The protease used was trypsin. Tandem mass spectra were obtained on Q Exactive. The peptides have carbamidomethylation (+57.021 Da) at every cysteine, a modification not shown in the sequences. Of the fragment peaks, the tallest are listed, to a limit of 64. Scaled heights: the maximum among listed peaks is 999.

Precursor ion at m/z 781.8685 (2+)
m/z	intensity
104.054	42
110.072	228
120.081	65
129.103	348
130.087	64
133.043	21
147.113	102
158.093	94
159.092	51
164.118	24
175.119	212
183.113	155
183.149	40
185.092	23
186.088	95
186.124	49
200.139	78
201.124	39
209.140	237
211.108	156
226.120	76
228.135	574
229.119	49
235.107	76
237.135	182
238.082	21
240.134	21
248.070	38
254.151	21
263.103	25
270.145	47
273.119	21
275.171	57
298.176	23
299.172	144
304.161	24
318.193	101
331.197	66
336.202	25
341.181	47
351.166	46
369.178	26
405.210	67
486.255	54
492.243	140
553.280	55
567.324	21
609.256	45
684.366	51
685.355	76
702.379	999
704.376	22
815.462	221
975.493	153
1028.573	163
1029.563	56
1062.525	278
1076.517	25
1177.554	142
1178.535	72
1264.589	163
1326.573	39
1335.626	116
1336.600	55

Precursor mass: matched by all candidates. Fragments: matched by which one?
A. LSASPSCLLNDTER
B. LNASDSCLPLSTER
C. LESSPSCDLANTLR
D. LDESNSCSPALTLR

The answer is B.

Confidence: highly likely, 90%
Annotation: 702.38 -> y6+ | 228.14 -> b2+ | 1062.53 -> y9+ | 815.46 -> y7+ | 175.12 -> y1+ | 1264.59 -> y11+ | 211.11 -> b2-NH3+ | 183.11 -> int. LS-H2O | 975.49 -> y8+ | 299.17 -> b3+ | 1177.55 -> y10+ | 492.24 -> y4+ | 1335.63 -> y12+ | 186.09 -> int. NA | 158.09 -> y1-NH3+ | 200.14 -> a2+ | 685.36 -> y6-NH3+ | 405.21 -> y3+ | 684.37 -> y6-H2O+ | 201.12 -> int. LS | 248.07 -> int. SC | 369.18 -> b4-NH3+ | 304.16 -> y2+ | 298.18 -> int. PLS | 133.04 -> C(cam) immonium | 273.12 -> int. NAS